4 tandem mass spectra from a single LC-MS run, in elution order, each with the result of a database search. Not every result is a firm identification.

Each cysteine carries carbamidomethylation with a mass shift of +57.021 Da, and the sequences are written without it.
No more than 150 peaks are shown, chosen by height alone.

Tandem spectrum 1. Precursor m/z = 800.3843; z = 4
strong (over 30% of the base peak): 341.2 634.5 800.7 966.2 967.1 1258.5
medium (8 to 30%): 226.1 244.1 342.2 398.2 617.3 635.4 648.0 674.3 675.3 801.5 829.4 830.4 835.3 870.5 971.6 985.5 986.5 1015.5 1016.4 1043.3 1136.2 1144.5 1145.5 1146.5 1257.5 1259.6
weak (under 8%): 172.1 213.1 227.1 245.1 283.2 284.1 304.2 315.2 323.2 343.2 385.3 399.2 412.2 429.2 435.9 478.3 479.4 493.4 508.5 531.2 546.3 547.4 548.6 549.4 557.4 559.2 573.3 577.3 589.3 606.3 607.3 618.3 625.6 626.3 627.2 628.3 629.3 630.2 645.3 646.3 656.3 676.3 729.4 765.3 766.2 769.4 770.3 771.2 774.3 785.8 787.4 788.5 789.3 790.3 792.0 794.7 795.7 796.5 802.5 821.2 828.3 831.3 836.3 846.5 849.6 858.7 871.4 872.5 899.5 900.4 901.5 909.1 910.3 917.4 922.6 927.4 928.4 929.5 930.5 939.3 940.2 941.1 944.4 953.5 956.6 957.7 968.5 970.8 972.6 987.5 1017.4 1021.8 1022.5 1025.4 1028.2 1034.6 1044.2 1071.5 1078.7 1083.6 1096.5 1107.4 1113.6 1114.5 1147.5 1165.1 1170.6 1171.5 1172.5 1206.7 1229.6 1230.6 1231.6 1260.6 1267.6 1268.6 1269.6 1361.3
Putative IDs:
1) FRLEAPDADELPKGEFDPGQ[Deamidated]DTYQHPPK (tentative)
2) FRLEAPDADELPKGEFDPGQDTYQHPPK picked at isotope +1 (doubtful)
Labelled peaks (top candidate): 226.1 (y2-H2O), 244.1 (y2), 304.2 (b2), 323.2 (y3-H2O), 341.2 (y3), 435.9 (y7 2+), 478.3 (y4), 546.3 (b4), 547.4 (b4 13C), 606.3 (y5), 617.3 (b5), 618.3 (b5 13C), 769.4 (y6), 829.4 (b7), 870.5 (y7), 900.4 (b8), 901.5 (b8 13C), 966.2 (b17 2+), 968.5 (y8-NH3), 971.6 (y17 2+), 985.5 (y8), 1015.5 (b9), 1016.4 (b9 13C), 1043.3 (b19 2+), 1096.5 (y9-H2O), 1144.5 (b10), 1165.1 (b21 2+), 1229.6 (a11), 1257.5 (b11), 1268.6 (y11), 1269.6 (y11 13C), 1361.3 (b24 2+)

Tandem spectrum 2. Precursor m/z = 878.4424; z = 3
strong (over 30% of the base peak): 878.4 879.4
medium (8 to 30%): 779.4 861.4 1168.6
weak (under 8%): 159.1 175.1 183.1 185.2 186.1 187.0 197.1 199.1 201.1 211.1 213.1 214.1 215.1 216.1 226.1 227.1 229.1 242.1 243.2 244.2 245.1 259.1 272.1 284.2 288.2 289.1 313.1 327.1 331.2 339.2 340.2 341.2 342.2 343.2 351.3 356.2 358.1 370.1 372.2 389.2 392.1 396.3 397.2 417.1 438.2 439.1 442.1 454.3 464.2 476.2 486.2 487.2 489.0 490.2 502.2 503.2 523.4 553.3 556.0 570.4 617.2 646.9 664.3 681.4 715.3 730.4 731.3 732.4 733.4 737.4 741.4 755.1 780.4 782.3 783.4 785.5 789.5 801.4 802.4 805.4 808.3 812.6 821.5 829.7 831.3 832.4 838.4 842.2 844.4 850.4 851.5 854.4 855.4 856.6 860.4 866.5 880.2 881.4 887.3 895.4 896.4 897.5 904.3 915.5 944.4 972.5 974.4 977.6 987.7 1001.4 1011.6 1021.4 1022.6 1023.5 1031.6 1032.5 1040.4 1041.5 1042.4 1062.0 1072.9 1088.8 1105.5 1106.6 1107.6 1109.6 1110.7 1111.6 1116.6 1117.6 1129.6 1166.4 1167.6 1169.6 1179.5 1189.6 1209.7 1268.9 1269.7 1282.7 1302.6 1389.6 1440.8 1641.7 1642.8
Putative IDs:
1) SKDSATAQAWFSAIHSNVN[Deamidated]DLLTR (fairly confident)
Molecular formula: C114H177N33O39 | Cleavages seen: 15 of 23 | Taxon: Homo sapiens
Labelled peaks: 159.1 (immonium W), 175.1 (y1), 216.1 (b2), 389.2 (y3), 489.0 (b5), 502.2 (y4), 617.2 (y5), 732.4 (y6), 789.5 (b8), 801.4 (b15 2+), 831.3 (y7), 860.4 (b9), 887.3 (y15 2+), 1022.6 (y18 2+), 1072.9 (y19 2+), 1179.5 (b22 2+), 1209.7 (y22 2+), 1282.7 (y11), 1440.8 (y13)

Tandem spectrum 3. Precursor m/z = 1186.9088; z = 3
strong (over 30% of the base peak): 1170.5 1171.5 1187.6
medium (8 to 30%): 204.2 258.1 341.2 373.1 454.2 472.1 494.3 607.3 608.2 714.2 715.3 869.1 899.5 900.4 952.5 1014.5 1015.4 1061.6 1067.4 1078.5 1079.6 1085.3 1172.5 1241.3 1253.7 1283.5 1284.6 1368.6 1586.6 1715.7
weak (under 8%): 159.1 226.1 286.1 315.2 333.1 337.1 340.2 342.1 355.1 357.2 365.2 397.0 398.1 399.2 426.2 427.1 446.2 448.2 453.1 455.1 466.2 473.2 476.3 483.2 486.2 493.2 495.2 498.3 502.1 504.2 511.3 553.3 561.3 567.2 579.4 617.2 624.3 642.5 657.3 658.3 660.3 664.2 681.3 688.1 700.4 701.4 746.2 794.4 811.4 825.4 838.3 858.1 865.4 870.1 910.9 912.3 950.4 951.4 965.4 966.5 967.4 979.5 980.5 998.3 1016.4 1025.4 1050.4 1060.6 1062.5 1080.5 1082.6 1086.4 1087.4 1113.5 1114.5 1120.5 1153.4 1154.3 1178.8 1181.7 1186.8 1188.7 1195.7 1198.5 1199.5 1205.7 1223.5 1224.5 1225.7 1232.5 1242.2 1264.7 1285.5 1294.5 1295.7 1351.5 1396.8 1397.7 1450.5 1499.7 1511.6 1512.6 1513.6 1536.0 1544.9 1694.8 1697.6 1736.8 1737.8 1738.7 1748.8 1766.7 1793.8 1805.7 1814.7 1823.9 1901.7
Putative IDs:
1) EDKVPGPLEIPSGMEDAGPGADIIGVN[Deamidated]GQGPNLEGK (fairly confident)
2) EDKVPGPLEIPSGMEDAGPGADIIGVNGQ[Deamidated]GPNLEGK (doubtful)
The peaks do not settle the modification site.
Molecular formula: C152H244N40O56S | Cleavages seen: 20 of 35 | Taxon: Homo sapiens
Labelled peaks (top candidate): 204.2 (y2), 315.2 (y3-H2O), 333.1 (y3), 355.1 (b3-H2O), 373.1 (b3), 446.2 (y4), 454.2 (b4-H2O), 472.1 (b4), 473.2 (b4 13C), 483.2 (b9 2+), 642.5 (y13 2+), 657.3 (y6), 658.3 (y6 13C), 660.3 (b13 2+), 714.2 (y7), 715.3 (y7 13C), 825.4 (y8-NH3), 869.1 (y18 2+), 899.5 (y9), 900.4 (y9 13C), 965.4 (b9), 966.5 (b9 13C), 1014.5 (y10), 1015.4 (y10 13C), 1060.6 (b10-H2O), 1061.6 (b10-NH3), 1062.5 (b10-NH3 13C), 1078.5 (b10), 1079.6 (b10 13C), 1113.5 (y11), 1114.5 (y11 13C), 1120.5 (y23 2+), 1170.5 (y12), 1171.5 (y12 13C), 1223.5 (b25 2+), 1241.3 (y26 2+), 1283.5 (y13), 1284.6 (y13 13C), 1396.8 (y14), 1511.6 (y15), 1512.6 (y15 13C), 1694.8 (b16), 1736.8 (y18), 1737.8 (a17), 1748.8 (b17-NH3), 1793.8 (y19), 1805.7 (b18-NH3)

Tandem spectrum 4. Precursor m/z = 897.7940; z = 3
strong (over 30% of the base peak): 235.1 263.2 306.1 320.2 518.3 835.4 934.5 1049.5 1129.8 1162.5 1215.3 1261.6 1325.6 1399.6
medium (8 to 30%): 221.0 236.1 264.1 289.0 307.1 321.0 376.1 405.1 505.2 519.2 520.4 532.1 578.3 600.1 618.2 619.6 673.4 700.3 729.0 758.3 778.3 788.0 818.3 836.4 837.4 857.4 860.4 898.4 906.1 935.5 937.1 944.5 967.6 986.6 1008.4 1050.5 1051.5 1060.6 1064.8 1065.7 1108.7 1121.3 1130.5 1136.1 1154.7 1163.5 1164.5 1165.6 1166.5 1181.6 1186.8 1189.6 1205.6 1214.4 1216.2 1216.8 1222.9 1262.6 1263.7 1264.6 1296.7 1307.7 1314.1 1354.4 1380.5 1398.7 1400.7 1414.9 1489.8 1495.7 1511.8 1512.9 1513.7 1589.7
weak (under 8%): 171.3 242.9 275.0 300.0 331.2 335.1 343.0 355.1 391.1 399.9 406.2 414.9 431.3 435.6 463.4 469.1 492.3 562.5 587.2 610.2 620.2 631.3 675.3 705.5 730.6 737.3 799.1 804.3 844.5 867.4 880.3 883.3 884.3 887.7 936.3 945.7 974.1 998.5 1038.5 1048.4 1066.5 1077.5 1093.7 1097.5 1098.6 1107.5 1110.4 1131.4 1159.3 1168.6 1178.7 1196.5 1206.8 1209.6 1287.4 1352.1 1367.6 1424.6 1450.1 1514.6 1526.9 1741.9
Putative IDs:
1) VYGIENQDFLLHVLDVGFLPDMR picked at isotope +1 (doubtful)
2) VYGIENQ[Deamidated]DFLLHVLDVGFLPDMR (doubtful)
3) VYGIEN[Deamidated]QDFLLHVLDVGFLPDMR (doubtful)
Labelled peaks (top candidate): 235.1 (a2), 263.2 (b2), 306.1 (y2), 320.2 (b3), 518.3 (y4), 519.2 (y4 13C), 700.3 (y12 2+), 778.3 (y6), 835.4 (y7), 836.4 (y7 13C), 934.5 (y8), 935.5 (y8 13C), 1038.5 (a9), 1049.5 (y9), 1050.5 (y9 13C), 1129.8 (y19 2+), 1162.5 (y10), 1163.5 (y10 13C), 1205.6 (y21-H2O 2+), 1261.6 (y11), 1262.6 (y11 13C), 1398.7 (y12), 1511.8 (y13), 1512.9 (y13 13C)

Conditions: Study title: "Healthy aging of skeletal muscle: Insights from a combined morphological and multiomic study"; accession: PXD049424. The biological material was derived from Homo sapiens. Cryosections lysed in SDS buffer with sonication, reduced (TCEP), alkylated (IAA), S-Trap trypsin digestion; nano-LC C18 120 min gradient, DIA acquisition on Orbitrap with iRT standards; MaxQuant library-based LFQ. Recorded for this sample: material: skeletal muscle biopsy; clinical group: healthy (no neuromuscular disorder); extract: whole tissue protein lysate, tryptic digest. The protease here was trypsin. Acquisition: HCD on Orbitrap Fusion Lumos. MS2 resolution: low (0.5 m/z tolerance).